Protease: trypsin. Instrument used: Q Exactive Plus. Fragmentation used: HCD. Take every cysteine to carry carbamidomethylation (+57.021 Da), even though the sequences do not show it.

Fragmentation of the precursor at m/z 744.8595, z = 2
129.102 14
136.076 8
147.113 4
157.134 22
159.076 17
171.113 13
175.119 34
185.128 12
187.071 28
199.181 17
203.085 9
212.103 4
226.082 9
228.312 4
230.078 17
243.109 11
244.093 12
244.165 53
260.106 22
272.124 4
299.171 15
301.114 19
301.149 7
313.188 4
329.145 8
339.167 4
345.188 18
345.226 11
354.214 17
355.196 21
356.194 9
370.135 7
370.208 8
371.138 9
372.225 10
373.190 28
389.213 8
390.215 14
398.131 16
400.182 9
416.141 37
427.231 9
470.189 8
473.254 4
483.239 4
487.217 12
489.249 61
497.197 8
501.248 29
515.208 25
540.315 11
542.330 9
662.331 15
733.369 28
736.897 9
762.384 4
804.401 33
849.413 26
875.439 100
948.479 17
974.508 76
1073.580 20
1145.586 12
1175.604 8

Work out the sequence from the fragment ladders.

From precursor m/z 744.8595 and charge 2+, the neutral mass comes to 1487.704 Da.

Starting from water plus a proton (19.018), the y series reads from the C-terminus:
y1 175.119: +156.101 = R
y3 389.213: +214.094 = a gap that fits D + V (order open)
y5 662.331: +273.118 = a gap that fits C(+57.02) + L/I, or S + W (order open)
y6 733.369: +71.038 = A
y7 804.401: +71.032 = A
y8 875.439: +71.038 = A
y9 974.508: +99.069 = V
y10 1073.580: +99.072 = V
MH+ - last y ion: 415.13 = a gap of unknown composition

Starting from a proton (1.007), the b series reads from the N-terminus:
b ion 187.071: +186.064 = a gap that fits W, or A + D, or E + G (order open)
b ion 244.093: +57.022 = G
b ion 301.114: +57.021 = G
b ion 416.141: +115.027 = D
b ion 515.208: +99.067 = V

Combined: (186.064 Da)GGDVVAAA(273.118 Da)(214.094 Da)R. These steps give only the mass of each gap.

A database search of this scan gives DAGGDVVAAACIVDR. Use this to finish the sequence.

186.064 Da is DA, whose residues add up to 186.064.
273.118 Da is C[Carbamidomethyl]I, whose residues add up to 273.115.
214.094 Da is VD, whose residues add up to 214.095.
Its calculated mass is 1487.704 Da, and the precursor gives 1487.704.

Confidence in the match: 0.99
Peak assignments:
m/z 159.076: a2
m/z 171.113: int(VA)
m/z 175.119: y1
m/z 187.071: b2
m/z 226.082: b3-H2O
m/z 230.078: int(GGD)
m/z 244.093: b3
m/z 272.124: int(GDV)
m/z 301.114: b4
m/z 313.188: int(VAAA)
m/z 329.145: int(GGDV)
m/z 373.190: int(CIV)
m/z 389.213: y3
m/z 398.131: b5-H2O
m/z 416.141: b5
m/z 487.217: a6
m/z 497.197: b6-H2O
m/z 515.208: b6
m/z 662.331: y5
m/z 733.369: y6
m/z 804.401: y7
m/z 875.439: y8
m/z 974.508: y9
m/z 1073.580: y10